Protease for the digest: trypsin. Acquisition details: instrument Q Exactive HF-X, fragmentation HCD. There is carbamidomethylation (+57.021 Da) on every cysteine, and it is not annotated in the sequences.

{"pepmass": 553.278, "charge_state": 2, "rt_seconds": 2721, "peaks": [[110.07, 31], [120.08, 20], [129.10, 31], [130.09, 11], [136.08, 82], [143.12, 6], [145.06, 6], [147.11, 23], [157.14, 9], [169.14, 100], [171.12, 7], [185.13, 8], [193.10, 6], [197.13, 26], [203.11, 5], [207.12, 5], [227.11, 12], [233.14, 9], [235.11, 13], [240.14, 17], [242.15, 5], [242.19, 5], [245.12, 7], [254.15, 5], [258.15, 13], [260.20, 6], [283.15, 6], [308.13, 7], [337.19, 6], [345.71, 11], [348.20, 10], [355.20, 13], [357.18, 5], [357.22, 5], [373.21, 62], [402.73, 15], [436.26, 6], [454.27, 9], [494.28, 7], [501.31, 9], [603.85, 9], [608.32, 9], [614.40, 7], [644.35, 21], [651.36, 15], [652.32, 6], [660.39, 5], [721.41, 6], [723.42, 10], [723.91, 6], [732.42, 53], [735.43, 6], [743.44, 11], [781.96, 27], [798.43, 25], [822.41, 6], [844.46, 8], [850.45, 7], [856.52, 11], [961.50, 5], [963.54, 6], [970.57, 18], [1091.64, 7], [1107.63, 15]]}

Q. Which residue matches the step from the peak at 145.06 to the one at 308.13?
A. Gap: 163.07 | Match: tyrosine (Y) | Residue mass: 163.06

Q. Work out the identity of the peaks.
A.
y1 147.11
y2 260.20
y5 651.36
y6 798.43
y7 961.50
b2 145.06
b3 308.13
y1-18 129.10
y1-17 130.09
y2-18 242.19
F immonium 120.08
Y immonium 136.08

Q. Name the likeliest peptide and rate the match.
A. SGYFNNYLK, 99%

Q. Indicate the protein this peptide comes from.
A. Putative 2-succinyl-6-hydroxy-2,4-cyclohexadiene-1-carboxylate synthase (menH, A0A291BZY6, Brochothrix thermosphacta), residues 255 to 263.

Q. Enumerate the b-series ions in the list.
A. b2 and b3.

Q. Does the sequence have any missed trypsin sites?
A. None present.